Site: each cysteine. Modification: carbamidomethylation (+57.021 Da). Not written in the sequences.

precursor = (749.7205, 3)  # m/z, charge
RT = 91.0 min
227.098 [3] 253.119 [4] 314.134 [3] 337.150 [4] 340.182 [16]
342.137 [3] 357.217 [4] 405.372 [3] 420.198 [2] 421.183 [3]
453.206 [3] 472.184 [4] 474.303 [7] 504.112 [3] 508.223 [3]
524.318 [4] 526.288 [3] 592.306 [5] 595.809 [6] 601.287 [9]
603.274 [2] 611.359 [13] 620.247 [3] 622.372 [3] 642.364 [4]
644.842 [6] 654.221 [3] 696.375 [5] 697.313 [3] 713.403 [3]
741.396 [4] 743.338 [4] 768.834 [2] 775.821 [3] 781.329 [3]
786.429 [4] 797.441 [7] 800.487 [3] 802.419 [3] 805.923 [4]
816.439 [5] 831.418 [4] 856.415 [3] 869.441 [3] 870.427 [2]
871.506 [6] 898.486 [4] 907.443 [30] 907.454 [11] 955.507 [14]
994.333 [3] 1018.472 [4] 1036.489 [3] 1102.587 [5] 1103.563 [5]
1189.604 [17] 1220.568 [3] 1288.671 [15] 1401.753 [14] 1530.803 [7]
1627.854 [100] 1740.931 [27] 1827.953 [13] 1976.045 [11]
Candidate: SGQFSLPEIVSFGTWHVVTR
Confidence: very strong, 99%
Formula: C104H155N27O29
Calculated mass: 2246.1484 Da
Bond coverage: 13 of 19
Peak identities:
1627.854 y14
1740.931 y15
1189.604 y10
1288.671 y11
955.507 y8
1401.753 y12
611.359 y5
1827.953 y16
1530.803 y13
474.303 y4
797.441 y6
644.842 y11 2+
1102.587 y9
805.923 y14-NH3 2+
898.486 y7
526.288 internal PEIVS
603.274 b6-NH3

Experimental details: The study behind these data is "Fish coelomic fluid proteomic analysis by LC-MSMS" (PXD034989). Protease used: trypsin. These spectra were measured on timsTOF Pro.